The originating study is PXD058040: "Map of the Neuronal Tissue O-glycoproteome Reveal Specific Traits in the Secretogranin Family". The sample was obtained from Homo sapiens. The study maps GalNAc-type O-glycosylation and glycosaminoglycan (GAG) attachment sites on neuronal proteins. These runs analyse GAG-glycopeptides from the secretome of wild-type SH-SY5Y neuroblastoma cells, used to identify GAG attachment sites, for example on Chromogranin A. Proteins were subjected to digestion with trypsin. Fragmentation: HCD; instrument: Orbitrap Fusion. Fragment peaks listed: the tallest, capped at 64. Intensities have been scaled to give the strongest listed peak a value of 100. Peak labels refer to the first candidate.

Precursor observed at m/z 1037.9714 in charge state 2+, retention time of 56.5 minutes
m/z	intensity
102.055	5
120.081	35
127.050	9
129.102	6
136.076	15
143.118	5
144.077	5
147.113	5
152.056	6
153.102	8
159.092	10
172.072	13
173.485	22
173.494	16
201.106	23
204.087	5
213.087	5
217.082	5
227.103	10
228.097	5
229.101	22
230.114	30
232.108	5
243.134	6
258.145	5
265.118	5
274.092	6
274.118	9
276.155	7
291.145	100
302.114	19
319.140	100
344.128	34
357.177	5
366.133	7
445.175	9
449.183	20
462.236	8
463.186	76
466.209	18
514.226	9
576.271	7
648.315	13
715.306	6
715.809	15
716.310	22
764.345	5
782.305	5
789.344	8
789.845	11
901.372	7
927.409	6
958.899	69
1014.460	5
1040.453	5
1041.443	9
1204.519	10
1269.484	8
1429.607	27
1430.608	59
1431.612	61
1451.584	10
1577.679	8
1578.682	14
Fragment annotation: 366.133 = y(3); 463.186 = y(4); 576.271 = y(5); 715.306 = b(6); 901.372 = b(8); 1014.460 = b(9); 217.082 = y(2)-H2O; 445.175 = y(4)-H2O; 102.055 = a(1); 265.118 = a(2); 120.081 = immonium F; 136.076 = immonium Y
Peptide: EYFGAFGEIENIELPMDT (confidence 90%)
PTMs: none
Calculated mass: 2073.9241 Da
Precursor error: +2.0 ppm
Intensity explained: 17%
From protein: Heterogeneous nuclear ribonucleoprotein D-like (HNRNPDL, O14979)
Position in protein: 251-268
Neutral mass: 2073.928 Da
Termini: one end was not made by the enzyme